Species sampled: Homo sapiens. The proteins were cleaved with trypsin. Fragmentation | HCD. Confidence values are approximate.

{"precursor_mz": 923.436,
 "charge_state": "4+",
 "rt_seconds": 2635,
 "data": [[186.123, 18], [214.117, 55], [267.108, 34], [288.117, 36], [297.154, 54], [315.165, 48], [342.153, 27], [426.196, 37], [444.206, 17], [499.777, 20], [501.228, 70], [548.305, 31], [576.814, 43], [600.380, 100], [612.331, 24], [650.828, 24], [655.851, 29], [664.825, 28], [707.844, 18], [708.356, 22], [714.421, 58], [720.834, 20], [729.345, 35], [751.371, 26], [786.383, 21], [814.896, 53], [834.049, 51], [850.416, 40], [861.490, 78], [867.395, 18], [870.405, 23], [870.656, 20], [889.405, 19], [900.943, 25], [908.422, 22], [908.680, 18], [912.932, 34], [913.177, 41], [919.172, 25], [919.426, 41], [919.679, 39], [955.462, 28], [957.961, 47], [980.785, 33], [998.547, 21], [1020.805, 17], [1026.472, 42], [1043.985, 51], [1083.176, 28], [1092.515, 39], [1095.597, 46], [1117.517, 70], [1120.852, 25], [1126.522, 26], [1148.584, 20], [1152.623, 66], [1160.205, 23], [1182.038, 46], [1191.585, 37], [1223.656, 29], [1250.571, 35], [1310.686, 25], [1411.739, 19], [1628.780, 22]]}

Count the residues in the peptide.
34 residues in total.

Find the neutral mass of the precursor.
(m/z − 1.00728) × 4 = 3689.715 Da.

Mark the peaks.
y5 600.380, y6 714.421, y7 861.490, y8 998.547, y8 2+ 499.777, y9 1095.597, y9 2+ 548.305, y10 1152.623, y10 2+ 576.814, y11 1223.656, y11 2+ 612.331, y12 1310.686, y12 2+ 655.851, y13 1411.739, y14 2+ 786.383, y15 1628.780, y15 2+ 814.896, y16 2+ 850.416, y17 2+ 900.943, y18 2+ 957.961, y20 2+ 1043.985, y21 2+ 1117.517, y22 2+ 1182.038, y23 2+ 1250.571, y23 3+ 834.049, y27 3+ 980.785, y28 3+ 1026.472, y30 3+ 1083.176, b2 214.117, b3 315.165, b4 444.206, b5 501.228, b7 751.371, b9 955.462, b10 1092.515, b11 1191.585, b12 2+ 664.825, b13 2+ 729.345, b3-H2O 297.154, b4-H2O 426.196, a2 186.123, precursor-NH3 4+ 919.172, internal-HE 267.108, internal-TEG 288.117, internal-HGF 342.153, precursor-NH3 4+ M+1 919.426, precursor-NH3 4+ M+2 919.679

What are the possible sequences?
[Carbamyl]-GLTEGLHGFHVHEFGDNTAGC[Carbamidomethyl]TSAGPHFNPLSRK
Confidence: firm
Lower-ranked matches: n/a

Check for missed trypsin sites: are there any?
Count: 1. Location: after R33.